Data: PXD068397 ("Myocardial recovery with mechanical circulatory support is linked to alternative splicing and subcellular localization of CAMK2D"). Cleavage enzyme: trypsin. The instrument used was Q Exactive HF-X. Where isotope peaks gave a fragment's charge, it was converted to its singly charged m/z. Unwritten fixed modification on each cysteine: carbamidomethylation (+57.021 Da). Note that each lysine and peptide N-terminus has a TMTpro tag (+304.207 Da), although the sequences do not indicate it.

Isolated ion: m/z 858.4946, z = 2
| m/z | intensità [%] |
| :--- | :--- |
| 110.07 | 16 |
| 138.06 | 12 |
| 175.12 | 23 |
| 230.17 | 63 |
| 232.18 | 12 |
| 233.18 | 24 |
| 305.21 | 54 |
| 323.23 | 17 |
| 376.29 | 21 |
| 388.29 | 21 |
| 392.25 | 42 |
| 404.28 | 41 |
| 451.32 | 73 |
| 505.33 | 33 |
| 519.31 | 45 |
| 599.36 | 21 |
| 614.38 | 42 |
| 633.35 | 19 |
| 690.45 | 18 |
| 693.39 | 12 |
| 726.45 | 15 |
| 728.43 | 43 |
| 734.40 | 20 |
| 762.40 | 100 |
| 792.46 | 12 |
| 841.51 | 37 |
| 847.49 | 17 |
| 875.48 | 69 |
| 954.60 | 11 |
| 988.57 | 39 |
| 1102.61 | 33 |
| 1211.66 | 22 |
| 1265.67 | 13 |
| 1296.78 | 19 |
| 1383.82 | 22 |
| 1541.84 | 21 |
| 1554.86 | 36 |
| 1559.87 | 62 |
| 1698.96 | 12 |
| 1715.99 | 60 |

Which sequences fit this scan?
- VDNEILNYK: 99%

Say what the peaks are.
b4 at 762.40; y1 at 451.32; b5 at 875.48; precursor at 1715.99; tag ion at 305.21; b2 at 519.31; y3 at 728.43; y2 at 614.38; b1 at 404.28; b6 at 988.57; y4 at 841.51; b7 at 1102.61; a1 at 376.29; a4 at 734.40; b3 at 633.35; a5 at 847.49; b8 at 1265.67; y5 at 954.60